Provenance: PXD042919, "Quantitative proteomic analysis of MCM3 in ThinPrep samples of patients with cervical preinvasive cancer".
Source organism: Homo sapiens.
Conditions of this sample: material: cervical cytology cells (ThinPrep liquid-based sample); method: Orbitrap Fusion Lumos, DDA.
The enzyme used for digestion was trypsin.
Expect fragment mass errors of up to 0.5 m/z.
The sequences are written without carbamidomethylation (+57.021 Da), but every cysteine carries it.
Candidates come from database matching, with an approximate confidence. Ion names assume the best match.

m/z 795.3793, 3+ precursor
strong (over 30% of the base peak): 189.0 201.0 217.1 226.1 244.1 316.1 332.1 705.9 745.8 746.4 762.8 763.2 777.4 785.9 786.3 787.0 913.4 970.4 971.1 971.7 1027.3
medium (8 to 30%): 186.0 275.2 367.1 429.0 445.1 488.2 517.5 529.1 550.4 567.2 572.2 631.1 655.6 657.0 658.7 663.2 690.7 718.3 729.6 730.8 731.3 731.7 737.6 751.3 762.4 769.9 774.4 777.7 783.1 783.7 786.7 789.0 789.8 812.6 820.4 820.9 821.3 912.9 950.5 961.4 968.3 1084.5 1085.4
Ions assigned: y(2) +KK = 275.2, y(7) = 777.4, y(9) +GH = 971.7, y(10)²⁺ +K = 550.4, y(14)²⁺ = 769.9, y(15)²⁺ +T = 820.4, y(17)²⁺ +NA = 913.4, y(18)²⁺ +D = 970.4, y(20)²⁺ +DL = 1084.5, b(2) +SE = 217.1, b(4) +DL = 445.1, a(2) = 189.0, b(3) or y(3) = 332.1, y(19)²⁺ or b(19)²⁺ = 1027.3
Putative IDs:
  SEDLDNATEVNPKGHENTTGKK (very high)
Chemical formula: C97H158N30O40; Theoretical neutral mass: 2383.1252 Da; Precursor mass error: -3.8 ppm; Matched intensity: 29%; Cleavages seen: 9 of 21; Protein: Sciellin (SCEL, O95171); Taxon: Homo sapiens